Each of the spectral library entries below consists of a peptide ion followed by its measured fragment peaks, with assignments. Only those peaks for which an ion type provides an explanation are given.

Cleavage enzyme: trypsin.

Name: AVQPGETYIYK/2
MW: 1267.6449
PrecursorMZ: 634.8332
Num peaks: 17
288.123 5 int GET
299.172 3 b3
310.179 7 y2
541.275 5 y9-NH3²⁺
548.236 24 int PGETY
549.782 5 y9²⁺
568.320 5 y4-H2O
625.836 7 p-H2O²⁺
661.326 6 int PGETYI
687.377 18 y5
798.417 4 y6-H2O
846.401 3 b8
873.445 5 y7
970.487 100 y8
1080.536 3 y9-H2O
1081.515 10 y9-NH3
1098.555 4 y9
Reliability: 0.99

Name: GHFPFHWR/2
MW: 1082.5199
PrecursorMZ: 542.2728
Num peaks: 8
361.199 2 y2
445.233 2 y6²⁺
481.235 14 y3-NH3
498.261 8 y3
628.307 5 y4-NH3
725.354 13 y5-NH3
742.378 100 y5
889.448 41 y6
Reliability: 0.90